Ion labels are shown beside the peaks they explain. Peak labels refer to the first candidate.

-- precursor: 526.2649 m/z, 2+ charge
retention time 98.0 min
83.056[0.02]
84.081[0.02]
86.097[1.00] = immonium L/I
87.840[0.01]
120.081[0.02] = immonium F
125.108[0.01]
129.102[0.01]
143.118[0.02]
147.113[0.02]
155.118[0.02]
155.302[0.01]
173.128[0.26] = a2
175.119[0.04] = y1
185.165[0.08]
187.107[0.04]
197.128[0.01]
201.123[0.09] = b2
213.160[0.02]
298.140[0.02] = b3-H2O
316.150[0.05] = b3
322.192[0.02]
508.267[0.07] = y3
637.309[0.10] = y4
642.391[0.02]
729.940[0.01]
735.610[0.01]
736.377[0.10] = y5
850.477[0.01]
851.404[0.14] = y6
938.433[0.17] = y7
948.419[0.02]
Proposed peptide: LSDVEWFR (prob. 99%)
Elemental formula: C49H70N12O14 | Theoretical neutral mass: 1050.5134 Da | Backbone bonds with an ion: 6 of 7 | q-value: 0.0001 | Stretches of unproven order: W6-F7

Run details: The sample was taken from Taeniopygia guttata. The sample: run type: fraction series; extract: RIPA buffer protein extract, SDS-PAGE in-gel tryptic digest. Proteins were subjected to digestion with trypsin. Spectra were acquired by HCD fragmentation; the instrument was Q Exactive.